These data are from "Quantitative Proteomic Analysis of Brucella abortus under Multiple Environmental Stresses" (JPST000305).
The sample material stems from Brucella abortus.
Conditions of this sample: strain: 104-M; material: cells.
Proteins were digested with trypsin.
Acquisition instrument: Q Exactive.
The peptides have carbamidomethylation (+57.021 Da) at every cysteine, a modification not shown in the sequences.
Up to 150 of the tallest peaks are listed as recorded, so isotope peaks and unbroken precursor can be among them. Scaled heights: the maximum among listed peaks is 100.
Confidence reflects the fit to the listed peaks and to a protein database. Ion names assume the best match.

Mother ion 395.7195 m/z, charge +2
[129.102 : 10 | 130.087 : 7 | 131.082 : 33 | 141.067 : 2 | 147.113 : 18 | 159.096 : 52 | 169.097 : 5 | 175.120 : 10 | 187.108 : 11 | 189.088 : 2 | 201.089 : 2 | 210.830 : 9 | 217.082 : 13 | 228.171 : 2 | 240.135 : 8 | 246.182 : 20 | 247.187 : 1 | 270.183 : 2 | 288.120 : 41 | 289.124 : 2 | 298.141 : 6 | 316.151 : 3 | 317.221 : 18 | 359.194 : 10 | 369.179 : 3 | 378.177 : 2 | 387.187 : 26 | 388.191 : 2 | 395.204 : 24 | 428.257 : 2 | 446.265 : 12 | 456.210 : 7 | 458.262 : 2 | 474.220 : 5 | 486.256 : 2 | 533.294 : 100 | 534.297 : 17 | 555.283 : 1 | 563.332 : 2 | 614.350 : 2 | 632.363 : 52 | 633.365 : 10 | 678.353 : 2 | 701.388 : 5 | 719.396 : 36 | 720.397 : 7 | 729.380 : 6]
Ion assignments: 147.113 is y1; 246.182 is y2; 317.221 is y3; 446.265 is y4; 533.294 is y5; 632.363 is y6; 719.396 is y7; 474.220 is b5; 129.102 is y1-18; 130.087 is y1-17; 228.171 is y2-18; 614.350 is y6-18; 701.388 is y7-18; 141.067 is b2-18; 240.135 is b3-18; 456.210 is b5-18; 131.082 is a2; 169.097 is int(SV-18); 187.108 is int(SV); 189.088 is int(SE-28); 201.089 is int(EA); 217.082 is int(SE); 288.120 is int(SEA); 298.141 is int(VSE-18); 316.151 is int(VSE); 387.187 is int(VSEA); 247.187 is y2 M+1; 289.124 is int(SEA) M+1; 388.191 is int(VSEA) M+1; 534.297 is y5 M+1; 633.365 is y6 M+1; 720.397 is y7 M+1
Potential peptides:
#1 ASVSEAVK (confident, 99%)
Share of listed intensity explained: 79%; Bonds covered: 7 of 7; From protein: ATP synthase subunit b (atpF, Q57EX8); Measured neutral mass: 789.424 Da; Residues the ladder does not order: none